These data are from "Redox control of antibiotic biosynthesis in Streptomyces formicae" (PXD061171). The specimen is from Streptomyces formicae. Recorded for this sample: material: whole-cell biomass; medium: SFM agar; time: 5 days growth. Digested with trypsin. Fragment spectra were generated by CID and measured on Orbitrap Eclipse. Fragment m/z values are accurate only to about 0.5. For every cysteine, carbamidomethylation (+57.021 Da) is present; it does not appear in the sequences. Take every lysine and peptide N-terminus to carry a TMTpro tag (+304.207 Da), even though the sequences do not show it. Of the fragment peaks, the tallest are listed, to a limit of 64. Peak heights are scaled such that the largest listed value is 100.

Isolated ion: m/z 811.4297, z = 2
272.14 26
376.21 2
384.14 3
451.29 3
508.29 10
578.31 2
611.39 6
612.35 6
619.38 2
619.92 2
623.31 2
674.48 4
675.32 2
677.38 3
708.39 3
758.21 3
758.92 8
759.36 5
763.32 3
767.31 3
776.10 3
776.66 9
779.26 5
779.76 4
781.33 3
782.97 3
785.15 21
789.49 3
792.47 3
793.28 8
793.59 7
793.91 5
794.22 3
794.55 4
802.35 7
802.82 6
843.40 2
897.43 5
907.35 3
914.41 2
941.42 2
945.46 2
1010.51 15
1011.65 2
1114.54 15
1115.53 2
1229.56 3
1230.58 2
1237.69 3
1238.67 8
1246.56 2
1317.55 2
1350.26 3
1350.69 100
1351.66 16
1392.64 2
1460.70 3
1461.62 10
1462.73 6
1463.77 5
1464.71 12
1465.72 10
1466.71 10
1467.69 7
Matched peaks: 272.14: y2 | 945.46: y8 | 578.31: b3 | 677.38: b4 | 897.43: b6 | 1010.51: b7 | 1350.69: b10 | 708.39: y6-NH3 | 802.35: prec-H2O^2 | 1011.65: b7 isotope | 1351.66: b10 isotope
Top candidate: SGEVGYLPQDPR, 99%
Mods: only the fixed ones | Elemental formula: C65[13C]7H113N17[15N]2O23 | Precursor mass error: +1.0 ppm | Backbone bonds with an ion: 5 of 11 | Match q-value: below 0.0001 | Observed mass: 1620.845 Da | Order not fixed by the main ion series: S1-E3, G5-Y6, P8-D10, P11-R12